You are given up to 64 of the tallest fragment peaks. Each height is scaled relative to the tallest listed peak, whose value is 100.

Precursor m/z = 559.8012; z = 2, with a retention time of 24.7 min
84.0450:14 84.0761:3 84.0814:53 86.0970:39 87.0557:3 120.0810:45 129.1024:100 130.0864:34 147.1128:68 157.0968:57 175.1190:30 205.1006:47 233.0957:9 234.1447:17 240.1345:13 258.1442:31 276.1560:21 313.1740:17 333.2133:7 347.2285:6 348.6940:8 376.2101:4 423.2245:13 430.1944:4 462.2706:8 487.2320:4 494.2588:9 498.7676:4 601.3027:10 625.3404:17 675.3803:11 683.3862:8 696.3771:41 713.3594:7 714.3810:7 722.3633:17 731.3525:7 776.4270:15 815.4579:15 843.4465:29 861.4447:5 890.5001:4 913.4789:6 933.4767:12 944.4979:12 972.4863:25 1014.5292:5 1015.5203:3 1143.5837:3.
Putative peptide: RTPAQAAFEK
ID confidence: near certain, 99%
Modifications: none
Chemical formula: C49H79N15O15
Mass error: -0.1 ppm
Species: Mus musculus
Observed mass: 1117.588 Da
Residues whose order the peaks leave open: R1-T2, P3-A6
Ion assignments: 147.1128 -> y(1), 276.1560 -> y(2), 423.2245 -> y(3), 494.2588 -> y(4), 861.4447 -> y(8), 625.3404 -> b(6), 313.1740 -> b(6)^2, 696.3771 -> b(7), 348.6940 -> b(7)^2, 843.4465 -> b(8), 972.4863 -> b(9), 129.1024 -> y(1)-H2O, 130.0864 -> y(1)-NH3, 258.1442 -> y(2)-H2O, 944.4979 -> a(9), 84.0450 -> immonium E-H2O, 84.0814 -> immonium K-NH3, 120.0810 -> immonium F

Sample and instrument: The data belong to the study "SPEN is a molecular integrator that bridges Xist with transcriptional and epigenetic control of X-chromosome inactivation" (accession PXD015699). Biological source: Mus musculus. Sample details: material: nuclear extract; extract: GFP-trap immunoprecipitate. Digestion enzyme: trypsin. Fragment spectra were generated by HCD and measured on Q Exactive HF-X.